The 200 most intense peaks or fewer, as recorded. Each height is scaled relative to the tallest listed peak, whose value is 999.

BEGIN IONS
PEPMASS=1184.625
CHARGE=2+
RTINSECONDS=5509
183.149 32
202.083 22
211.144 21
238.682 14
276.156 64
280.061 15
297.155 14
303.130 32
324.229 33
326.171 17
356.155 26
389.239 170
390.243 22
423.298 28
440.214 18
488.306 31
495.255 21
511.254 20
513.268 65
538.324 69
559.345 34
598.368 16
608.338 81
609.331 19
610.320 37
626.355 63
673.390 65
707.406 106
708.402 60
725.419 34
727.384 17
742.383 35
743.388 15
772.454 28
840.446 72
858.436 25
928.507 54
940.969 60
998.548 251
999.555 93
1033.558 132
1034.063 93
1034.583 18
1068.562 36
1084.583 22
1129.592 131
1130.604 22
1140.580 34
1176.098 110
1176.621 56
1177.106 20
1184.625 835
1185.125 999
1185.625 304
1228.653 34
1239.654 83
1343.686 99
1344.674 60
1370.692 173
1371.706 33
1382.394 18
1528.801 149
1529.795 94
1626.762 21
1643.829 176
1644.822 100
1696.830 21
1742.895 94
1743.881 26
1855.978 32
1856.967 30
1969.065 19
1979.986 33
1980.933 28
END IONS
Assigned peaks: {"276.156": "y2 +EK", "389.239": "y3 +L", "488.306": "y4 +V", "559.345": "y5 +A", "673.390": "y6 +N", "772.454": "y7 +V", "998.548": "y9 +PE", "1129.592": "y10 +M", "1228.653": "y11 +V", "1343.686": "y12 +D", "1528.801": "y14 +GK", "1643.829": "y15 +D", "1742.895": "y16 +V", "1855.978": "y17 +L", "928.507": "y17++", "1969.065": "y18 +I", "1033.558": "y19++ +P", "202.083": "b2 +SN", "303.130": "b3 +T", "513.268": "b5 +PI", "626.355": "b6 +L", "725.419": "b7 +V", "840.446": "b8 +D", "1140.580": "b11 +GKD", "1239.654": "b12 +V", "1370.692": "b13 +M", "940.969": "b18++", "1979.986": "b19 +V", "727.384": "y13-H2O++", "495.255": "b5-H2O", "608.338": "b6-H2O", "609.331": "b6-NH3", "707.406": "b7-H2O", "1176.098": "precursor-NH3++", "1184.625": "precursor++", "183.149": "internal-PI-CO", "211.144": "internal-PI", "324.229": "internal-PIL", "326.171": "internal-PEV", "423.298": "internal-PILV", "440.214": "internal-PEVN", "511.254": "internal-PEVNA", "538.324": "internal-PILVD", "610.320": "internal-PEVNAV", "390.243": "y3 13C", "999.555": "y9 13C", "1034.063": "y19++ 13C", "1130.604": "y10 13C", "1185.125": "precursor++ 13C", "1185.625": "precursor++ 13C2", "1371.706": "b13 13C", "1529.795": "y14 13C", "1644.822": "y15 13C", "1856.967": "y17 13C"}
Proposed peptide: SNTPILVDGKDVMPEVNAVLEK
Estimated confidence: high, 99%
Calculated monoisotopic mass: 2367.2356 Da
Matched intensity: 91%
Cleavages seen: 17 of 21
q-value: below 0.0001
Source protein: Glucose-6-phosphate isomerase (pgi, P0A6T2)
Measured neutral mass: 2367.235 Da

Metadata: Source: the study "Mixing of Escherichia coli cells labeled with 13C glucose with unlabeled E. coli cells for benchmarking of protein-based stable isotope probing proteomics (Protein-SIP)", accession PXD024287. Sampled organism(s): Escherichia coli. Conditions of this sample: strain: K-12; material: cell pellet; medium: M9 minimal medium with glucose. The proteins had been digested by trypsin. Fragmentation by HCD; spectra measured on Q Exactive Plus.